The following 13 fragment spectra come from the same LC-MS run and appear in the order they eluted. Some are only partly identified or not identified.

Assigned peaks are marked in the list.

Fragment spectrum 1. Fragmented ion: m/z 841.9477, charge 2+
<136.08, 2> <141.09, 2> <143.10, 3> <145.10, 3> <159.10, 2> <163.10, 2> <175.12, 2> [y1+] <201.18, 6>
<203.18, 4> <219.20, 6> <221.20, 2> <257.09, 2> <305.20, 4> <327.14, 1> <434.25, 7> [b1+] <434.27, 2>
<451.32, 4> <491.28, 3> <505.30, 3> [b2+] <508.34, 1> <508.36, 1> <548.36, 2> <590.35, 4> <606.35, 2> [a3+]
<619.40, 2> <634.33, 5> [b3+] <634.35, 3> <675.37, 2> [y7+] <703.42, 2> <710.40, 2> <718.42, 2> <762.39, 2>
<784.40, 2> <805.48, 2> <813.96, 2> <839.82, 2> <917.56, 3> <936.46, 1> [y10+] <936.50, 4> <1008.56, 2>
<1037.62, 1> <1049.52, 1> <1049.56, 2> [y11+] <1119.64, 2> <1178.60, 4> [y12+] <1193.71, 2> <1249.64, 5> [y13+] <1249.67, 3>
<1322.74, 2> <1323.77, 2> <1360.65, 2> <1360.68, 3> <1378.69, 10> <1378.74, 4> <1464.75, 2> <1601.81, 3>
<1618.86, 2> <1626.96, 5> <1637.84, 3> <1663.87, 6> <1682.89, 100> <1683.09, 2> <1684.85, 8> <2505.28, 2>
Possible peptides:
1. (itraq8)-EAEISSSIATGASR - fairly confident

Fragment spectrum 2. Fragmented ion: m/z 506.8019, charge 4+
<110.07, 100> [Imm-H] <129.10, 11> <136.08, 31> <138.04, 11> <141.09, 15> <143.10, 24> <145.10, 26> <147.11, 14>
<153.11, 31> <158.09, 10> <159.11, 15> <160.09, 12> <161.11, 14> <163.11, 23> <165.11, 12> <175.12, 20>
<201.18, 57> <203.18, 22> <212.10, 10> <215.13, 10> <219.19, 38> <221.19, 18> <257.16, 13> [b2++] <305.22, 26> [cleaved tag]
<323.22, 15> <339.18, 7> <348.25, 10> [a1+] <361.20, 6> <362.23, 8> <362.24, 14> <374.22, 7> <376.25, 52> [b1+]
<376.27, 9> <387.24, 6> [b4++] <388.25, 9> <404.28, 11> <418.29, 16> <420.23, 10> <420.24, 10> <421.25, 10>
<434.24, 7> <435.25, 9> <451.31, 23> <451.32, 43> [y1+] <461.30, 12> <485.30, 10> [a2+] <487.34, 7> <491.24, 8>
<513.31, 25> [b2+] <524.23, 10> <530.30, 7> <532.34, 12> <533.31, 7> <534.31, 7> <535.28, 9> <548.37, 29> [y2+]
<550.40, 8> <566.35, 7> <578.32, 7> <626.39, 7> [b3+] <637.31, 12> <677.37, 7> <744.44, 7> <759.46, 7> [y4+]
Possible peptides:
1. (itraq8)-AHIFLLEHPNPK(itraq8) - confident

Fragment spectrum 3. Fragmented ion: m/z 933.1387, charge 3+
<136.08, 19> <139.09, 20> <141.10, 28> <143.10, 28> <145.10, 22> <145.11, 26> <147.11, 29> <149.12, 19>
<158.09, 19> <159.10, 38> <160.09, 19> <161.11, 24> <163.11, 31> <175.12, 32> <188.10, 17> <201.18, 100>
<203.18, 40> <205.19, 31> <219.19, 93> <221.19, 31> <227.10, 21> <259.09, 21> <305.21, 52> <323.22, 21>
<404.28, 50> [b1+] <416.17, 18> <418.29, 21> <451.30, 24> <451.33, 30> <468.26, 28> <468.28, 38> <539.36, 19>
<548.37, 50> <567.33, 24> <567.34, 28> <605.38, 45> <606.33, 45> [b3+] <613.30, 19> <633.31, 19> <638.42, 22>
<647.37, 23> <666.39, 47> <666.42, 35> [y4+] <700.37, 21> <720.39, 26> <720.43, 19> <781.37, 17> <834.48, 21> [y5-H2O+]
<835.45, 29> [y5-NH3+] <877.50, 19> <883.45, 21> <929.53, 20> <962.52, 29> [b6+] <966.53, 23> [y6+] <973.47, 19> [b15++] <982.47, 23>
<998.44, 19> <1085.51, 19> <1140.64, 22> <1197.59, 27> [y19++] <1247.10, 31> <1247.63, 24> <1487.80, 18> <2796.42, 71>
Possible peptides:
1. (itraq8)-VSDIDQPSRADEVDNWASGK(itraq8) - leaning

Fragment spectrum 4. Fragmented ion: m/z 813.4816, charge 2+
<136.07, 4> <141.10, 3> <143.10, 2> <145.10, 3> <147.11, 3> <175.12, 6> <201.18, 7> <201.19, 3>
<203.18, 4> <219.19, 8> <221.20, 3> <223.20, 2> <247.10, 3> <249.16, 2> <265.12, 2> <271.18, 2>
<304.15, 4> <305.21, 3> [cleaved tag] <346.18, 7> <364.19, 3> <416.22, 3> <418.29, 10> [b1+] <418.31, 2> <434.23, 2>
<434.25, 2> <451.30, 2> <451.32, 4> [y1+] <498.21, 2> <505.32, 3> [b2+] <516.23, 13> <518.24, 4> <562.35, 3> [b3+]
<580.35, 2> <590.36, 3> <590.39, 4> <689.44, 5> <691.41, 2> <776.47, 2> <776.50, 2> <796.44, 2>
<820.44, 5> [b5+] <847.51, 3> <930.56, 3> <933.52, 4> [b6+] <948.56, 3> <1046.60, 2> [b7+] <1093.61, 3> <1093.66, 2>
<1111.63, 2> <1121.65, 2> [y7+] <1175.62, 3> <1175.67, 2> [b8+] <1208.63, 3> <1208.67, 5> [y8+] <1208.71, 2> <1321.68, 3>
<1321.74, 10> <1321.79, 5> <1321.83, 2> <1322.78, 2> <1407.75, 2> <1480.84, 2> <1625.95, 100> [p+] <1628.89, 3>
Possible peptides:
1. (itraq8)-LSGEELLEK(itraq8) - fairly confident

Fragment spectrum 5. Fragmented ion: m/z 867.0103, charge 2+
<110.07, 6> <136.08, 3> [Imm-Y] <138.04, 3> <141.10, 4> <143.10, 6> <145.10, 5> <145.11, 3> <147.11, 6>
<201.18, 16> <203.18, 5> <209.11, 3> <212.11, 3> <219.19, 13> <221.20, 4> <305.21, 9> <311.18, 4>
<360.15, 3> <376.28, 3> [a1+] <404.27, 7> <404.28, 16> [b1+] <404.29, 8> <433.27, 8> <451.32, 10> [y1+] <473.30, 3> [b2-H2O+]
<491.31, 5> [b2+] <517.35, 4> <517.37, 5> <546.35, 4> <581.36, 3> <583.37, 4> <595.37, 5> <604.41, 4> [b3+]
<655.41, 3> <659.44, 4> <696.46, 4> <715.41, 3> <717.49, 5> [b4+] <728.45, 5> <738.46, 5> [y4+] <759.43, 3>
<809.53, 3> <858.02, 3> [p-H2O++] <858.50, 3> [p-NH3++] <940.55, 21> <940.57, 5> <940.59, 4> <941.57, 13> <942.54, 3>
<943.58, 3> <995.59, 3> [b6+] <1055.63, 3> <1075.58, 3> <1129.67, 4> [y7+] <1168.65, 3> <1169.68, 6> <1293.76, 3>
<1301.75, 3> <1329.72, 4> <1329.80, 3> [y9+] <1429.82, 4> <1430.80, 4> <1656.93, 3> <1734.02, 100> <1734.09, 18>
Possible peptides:
1. (itraq8)-VSIIYDSLSK(itraq8) - fairly confident

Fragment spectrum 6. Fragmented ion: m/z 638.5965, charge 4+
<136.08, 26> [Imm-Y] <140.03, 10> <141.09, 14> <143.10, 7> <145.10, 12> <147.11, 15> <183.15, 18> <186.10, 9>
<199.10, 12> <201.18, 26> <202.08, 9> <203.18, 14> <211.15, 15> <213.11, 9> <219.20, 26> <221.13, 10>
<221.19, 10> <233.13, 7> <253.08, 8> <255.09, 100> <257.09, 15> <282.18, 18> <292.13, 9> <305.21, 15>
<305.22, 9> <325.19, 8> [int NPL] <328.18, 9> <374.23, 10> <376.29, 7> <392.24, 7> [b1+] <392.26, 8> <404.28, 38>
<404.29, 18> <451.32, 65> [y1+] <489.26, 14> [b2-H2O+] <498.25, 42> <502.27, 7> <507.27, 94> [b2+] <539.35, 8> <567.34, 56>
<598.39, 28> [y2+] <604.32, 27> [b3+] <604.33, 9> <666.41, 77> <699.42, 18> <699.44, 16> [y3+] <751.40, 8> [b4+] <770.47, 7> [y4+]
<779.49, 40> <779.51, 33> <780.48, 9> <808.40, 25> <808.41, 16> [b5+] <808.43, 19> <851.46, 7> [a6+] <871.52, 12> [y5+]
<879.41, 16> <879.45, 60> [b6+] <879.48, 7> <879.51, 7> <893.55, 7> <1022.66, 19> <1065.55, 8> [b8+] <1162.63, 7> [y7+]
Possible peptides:
1. (itraq8)-SDPFGAVSNPLYQTATFK(itraq8) - confident

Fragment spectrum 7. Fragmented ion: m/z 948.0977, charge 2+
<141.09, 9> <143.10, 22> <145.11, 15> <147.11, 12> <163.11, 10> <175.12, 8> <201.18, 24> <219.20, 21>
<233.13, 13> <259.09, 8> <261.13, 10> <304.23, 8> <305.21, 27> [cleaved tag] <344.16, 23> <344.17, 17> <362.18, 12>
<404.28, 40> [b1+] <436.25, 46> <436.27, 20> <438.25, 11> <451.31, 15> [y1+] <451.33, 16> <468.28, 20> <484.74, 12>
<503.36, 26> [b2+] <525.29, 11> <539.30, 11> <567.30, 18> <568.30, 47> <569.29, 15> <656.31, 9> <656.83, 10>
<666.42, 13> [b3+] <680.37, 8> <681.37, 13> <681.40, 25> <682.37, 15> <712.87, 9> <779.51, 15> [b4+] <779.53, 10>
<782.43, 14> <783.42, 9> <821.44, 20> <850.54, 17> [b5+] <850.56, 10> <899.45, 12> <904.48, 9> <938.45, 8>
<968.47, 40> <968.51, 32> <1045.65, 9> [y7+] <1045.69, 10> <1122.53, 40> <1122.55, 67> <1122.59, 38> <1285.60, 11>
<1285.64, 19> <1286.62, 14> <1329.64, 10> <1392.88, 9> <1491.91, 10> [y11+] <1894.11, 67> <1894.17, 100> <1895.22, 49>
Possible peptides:
1. (itraq8)-VVYIAPIEALAK(itraq8) - fairly confident

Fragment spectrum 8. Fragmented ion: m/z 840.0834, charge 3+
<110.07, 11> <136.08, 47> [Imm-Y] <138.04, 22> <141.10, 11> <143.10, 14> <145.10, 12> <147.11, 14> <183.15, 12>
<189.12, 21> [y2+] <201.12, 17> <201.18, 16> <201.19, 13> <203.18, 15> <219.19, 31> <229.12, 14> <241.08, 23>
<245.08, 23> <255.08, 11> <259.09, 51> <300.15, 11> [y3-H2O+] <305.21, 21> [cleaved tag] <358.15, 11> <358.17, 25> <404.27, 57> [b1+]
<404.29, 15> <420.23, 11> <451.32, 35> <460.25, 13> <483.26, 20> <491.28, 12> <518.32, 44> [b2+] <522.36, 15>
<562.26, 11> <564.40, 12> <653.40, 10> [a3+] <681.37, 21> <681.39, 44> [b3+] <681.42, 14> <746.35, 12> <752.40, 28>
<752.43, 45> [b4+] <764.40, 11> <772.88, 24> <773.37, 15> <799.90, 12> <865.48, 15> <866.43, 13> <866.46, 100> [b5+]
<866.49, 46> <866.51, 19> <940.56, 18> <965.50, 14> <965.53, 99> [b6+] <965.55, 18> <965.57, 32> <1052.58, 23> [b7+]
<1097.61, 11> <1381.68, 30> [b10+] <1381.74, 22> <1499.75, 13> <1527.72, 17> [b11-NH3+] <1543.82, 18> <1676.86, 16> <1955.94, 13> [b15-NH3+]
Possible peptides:
1. (itraq8)-VNYANVSTNNYALDEVEEVA - fairly confident

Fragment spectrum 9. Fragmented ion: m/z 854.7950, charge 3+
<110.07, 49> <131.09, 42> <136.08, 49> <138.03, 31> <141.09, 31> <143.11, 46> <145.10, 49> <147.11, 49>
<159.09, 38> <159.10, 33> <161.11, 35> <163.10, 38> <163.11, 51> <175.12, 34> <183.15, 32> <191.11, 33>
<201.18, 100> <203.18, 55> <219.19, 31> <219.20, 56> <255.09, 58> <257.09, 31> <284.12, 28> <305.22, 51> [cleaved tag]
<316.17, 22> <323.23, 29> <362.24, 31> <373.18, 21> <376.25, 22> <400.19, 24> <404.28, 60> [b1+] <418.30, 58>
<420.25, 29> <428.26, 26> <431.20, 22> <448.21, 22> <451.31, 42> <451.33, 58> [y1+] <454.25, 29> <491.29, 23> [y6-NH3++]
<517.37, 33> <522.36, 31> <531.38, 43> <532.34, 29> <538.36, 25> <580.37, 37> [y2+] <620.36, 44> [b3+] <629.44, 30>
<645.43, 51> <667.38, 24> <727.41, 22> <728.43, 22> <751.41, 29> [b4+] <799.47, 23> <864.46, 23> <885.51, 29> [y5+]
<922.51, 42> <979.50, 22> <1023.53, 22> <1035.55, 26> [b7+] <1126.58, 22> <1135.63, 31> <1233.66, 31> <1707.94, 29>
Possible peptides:
1. (itraq8)-VSEMLGNVNTSGALSAFEK(itraq8) - fairly confident

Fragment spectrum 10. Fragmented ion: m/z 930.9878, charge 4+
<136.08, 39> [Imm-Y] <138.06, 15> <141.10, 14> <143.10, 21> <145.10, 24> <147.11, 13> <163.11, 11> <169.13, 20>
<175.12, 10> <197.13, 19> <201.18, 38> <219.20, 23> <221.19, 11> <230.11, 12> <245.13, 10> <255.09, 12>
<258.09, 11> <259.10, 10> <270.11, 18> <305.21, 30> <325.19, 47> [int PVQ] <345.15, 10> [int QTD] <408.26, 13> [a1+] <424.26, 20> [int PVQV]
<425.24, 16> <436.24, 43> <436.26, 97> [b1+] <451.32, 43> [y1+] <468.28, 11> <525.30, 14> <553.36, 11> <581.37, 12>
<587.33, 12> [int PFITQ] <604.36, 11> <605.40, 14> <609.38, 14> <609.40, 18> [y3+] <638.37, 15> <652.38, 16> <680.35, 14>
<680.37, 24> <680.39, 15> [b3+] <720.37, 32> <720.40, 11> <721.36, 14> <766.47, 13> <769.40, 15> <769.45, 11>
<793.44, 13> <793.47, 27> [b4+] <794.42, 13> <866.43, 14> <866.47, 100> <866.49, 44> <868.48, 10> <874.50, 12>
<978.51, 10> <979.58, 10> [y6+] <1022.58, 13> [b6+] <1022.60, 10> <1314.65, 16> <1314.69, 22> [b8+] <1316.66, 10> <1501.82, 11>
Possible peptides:
1. (itraq8)-MPFITQYEPVQVTLQTDMVTDIPC(cam)GTK(itraq8) - fairly confident

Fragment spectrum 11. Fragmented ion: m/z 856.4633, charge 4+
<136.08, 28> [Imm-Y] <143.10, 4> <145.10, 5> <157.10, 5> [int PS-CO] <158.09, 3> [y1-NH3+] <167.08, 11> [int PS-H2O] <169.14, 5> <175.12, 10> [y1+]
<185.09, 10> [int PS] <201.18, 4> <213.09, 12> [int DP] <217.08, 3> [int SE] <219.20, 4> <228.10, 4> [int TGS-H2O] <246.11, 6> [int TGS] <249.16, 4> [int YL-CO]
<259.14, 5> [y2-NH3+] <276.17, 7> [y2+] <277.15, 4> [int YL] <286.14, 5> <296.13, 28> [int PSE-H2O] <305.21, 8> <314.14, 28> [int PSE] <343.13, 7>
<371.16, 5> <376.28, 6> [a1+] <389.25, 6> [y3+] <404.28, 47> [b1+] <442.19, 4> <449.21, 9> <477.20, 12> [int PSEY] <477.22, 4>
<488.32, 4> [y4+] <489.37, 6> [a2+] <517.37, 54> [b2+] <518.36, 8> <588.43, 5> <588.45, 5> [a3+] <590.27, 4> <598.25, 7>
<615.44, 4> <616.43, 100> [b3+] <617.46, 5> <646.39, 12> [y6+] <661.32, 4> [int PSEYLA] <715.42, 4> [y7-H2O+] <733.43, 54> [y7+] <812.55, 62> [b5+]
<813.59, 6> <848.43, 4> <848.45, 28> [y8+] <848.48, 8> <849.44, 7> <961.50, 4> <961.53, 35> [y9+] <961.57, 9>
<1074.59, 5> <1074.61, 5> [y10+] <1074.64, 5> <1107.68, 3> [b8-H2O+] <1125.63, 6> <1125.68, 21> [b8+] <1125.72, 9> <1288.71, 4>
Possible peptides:
1. (itraq8)-VLVPVPSEYLAFDPNTGSGTIIDSGTVITR - fairly confident

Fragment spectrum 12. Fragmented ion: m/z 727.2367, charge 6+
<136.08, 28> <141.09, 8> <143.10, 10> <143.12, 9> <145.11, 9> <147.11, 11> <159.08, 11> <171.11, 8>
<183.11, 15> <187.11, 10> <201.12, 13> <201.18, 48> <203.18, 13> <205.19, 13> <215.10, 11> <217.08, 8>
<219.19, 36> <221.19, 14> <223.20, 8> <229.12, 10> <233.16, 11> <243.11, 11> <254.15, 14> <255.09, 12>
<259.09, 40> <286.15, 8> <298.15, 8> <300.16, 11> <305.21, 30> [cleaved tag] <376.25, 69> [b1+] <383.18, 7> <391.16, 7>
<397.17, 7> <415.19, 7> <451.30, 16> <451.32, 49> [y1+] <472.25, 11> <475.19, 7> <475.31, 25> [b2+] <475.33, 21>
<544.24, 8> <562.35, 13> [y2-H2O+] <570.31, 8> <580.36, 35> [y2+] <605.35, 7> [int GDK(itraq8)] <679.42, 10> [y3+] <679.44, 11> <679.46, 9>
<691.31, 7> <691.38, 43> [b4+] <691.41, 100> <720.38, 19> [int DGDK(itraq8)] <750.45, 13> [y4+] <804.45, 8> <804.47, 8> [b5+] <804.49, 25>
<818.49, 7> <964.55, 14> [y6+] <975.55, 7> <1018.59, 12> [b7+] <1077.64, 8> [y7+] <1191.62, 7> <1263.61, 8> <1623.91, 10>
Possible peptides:
1. (itraq8)-AVTDIVDGDK(itraq8)PTSEEFLQNLSAVTAALDVAVEK(itraq8) - fairly confident

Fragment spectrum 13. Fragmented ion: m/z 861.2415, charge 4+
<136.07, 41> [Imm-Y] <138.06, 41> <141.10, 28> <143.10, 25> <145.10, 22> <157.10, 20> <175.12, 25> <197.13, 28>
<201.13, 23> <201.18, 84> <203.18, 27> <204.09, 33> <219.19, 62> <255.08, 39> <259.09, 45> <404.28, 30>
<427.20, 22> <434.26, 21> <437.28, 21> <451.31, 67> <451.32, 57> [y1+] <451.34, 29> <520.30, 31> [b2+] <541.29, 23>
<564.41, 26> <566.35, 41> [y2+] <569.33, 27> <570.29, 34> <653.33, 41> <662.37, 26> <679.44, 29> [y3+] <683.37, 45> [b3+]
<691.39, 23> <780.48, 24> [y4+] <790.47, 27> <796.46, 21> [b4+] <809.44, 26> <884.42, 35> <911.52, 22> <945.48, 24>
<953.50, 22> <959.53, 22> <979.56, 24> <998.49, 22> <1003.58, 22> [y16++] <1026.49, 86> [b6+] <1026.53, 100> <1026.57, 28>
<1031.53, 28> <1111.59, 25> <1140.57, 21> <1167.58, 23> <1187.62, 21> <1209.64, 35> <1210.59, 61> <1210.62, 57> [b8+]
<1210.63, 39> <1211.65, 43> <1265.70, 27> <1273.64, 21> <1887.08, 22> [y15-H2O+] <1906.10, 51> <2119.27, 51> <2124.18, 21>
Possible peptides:
1. (itraq8)-SQYLDDIAILTGGTVIREEIGLTLDK(itraq8) - fairly confident

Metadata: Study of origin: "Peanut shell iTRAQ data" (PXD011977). Taxon: Arachis hypogaea. Enzyme used for proteolysis: trypsin. Spectra were acquired on TripleTOF 5600.